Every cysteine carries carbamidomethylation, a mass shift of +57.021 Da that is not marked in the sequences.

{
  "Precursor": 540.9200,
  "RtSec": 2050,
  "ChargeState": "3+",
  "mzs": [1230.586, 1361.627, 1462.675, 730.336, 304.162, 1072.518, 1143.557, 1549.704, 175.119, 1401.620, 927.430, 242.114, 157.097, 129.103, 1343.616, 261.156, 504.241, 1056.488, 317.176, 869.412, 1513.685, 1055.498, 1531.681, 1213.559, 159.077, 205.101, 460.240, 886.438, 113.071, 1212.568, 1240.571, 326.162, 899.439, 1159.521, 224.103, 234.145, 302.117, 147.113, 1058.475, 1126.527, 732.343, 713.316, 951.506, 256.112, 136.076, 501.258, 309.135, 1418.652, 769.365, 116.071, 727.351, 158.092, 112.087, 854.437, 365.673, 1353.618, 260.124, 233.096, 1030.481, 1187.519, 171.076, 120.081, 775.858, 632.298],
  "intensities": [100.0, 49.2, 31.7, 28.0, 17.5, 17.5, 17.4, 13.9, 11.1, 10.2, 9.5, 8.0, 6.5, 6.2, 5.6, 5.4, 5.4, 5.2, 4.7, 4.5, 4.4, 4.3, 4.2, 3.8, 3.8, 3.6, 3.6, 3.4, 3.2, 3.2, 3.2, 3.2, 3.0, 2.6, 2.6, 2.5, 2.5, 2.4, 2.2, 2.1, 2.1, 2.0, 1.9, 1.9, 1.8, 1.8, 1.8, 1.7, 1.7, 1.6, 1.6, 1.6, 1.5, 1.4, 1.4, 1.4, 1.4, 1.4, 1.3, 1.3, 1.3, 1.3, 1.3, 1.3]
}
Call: ASTMSAWRPEAEER [high, 99%]
Mods: none
Theoretical neutral mass: 1619.7362 Da
Explained intensity: 75%
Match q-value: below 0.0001
Protein match: Trigger factor (tig, A0AAE6M8H5)
Position in protein: 357-370
Order taken from the database: P9-E10, A11-E12
What each peak is: 175.12 [y1] | 304.16 [y2] | 504.24 [y4] | 730.34 [y6] | 365.67 [y6 2+] | 886.44 [y7] | 1072.52 [y8] | 1143.56 [y9] | 1230.59 [y10] | 1361.63 [y11] | 1462.68 [y12] | 1549.70 [y13] | 159.08 [b2] | 260.12 [b3] | 158.09 [y1-NH3] | 713.32 [y6-NH3] | 869.41 [y7-NH3] | 1055.50 [y8-NH3] | 1126.53 [y9-NH3] | 1212.57 [y10-H2O] | 1213.56 [y10-NH3] | 1343.62 [y11-H2O] | 242.11 [b3-H2O] | 205.10 [int. TM-CO] | 233.10 [int. TM] | 501.26 [int. SAWR] | 112.09 [imm R-NH3]

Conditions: Experimental condition: organism: Treponema phagedenis; material: cell pellet. Cleaved with trypsin. Instrument for these spectra: Q Exactive.